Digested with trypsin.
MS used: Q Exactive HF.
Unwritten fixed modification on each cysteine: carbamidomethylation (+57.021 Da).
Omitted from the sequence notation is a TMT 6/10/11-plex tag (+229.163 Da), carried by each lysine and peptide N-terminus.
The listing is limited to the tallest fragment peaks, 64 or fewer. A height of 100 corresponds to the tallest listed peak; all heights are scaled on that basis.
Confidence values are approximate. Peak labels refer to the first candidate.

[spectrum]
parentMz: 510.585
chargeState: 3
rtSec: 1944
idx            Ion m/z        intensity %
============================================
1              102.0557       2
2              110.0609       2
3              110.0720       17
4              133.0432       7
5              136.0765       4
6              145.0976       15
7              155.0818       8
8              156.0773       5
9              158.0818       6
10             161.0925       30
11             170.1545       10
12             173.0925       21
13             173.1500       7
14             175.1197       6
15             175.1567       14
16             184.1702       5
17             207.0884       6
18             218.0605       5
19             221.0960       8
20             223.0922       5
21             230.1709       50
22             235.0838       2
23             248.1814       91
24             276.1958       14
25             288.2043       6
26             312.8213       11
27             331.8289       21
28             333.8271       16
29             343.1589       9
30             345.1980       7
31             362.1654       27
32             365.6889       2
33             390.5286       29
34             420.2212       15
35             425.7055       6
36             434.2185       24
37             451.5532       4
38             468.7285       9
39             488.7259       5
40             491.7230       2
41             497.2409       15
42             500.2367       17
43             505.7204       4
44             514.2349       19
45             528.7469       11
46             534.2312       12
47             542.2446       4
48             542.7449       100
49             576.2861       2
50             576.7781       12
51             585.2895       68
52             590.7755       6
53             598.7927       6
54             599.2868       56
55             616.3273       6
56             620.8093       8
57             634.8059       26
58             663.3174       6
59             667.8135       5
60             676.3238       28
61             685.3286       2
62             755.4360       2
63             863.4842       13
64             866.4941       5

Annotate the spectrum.
161.0925 y2; 663.3174 y7; 345.1980 b1; 616.3273 b3; 365.6889 b4++; 434.2185 b5++; 514.2349 b6++; 542.7449 b7++; 599.2868 b8++; 634.8059 b9++; 685.3286 b10++; 425.7055 b5-NH3++; 505.7204 b6-NH3++; 534.2312 b7-NH3++; 590.7755 b8-NH3++; 676.3238 b10-H2O++; 110.0720 H immonium; 133.0432 C(cam) immonium; 230.1709 whole tag

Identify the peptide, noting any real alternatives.
DRDNHCGLATAA
How sure: almost certain

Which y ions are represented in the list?
y2 and y7.